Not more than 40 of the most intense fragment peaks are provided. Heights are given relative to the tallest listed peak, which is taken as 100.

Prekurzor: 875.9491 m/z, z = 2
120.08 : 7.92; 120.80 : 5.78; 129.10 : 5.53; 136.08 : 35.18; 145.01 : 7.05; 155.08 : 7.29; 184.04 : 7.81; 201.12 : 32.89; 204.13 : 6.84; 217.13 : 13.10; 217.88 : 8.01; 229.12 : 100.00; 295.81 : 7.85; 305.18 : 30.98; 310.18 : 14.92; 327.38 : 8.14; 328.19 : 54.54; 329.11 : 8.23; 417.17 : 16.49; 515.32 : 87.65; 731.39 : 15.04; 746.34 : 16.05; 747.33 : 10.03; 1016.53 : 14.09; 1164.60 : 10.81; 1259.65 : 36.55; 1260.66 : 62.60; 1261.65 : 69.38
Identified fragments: [(204.13, "y2"), (305.18, "y3"), (515.32, "y5"), (731.39, "y7"), (1016.53, "y10"), (229.12, "b2"), (328.19, "b3"), (129.10, "y1-18"), (310.18, "b3-18"), (201.12, "a2"), (120.08, "Imm-F"), (136.08, "Imm-Y")]
Suggested sequence: EVVYPFGDITDPITGK
Match probability: 0.99
Monoisotopic mass: 1749.8825 Da; Precursor mass error: +0.6 ppm; Observed mass: 1749.884 Da; Order not fixed by the main ion series: E1-V2, Y4-F6, G7-I9, T10-D11, P12-I13, G15-K16

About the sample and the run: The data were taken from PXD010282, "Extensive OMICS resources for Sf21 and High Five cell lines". Species in the dataset: Spodoptera frugiperda and Trichoplusia ni. Experimental condition: strain: High Five; material: cells; extract: tryptic peptides, high pH reversed-phase prefractionated; method: MaxQuant Andromeda peak list, HCD FTMS. Digestion was done with trypsin. Note that fragments of known charge are reported as if singly charged.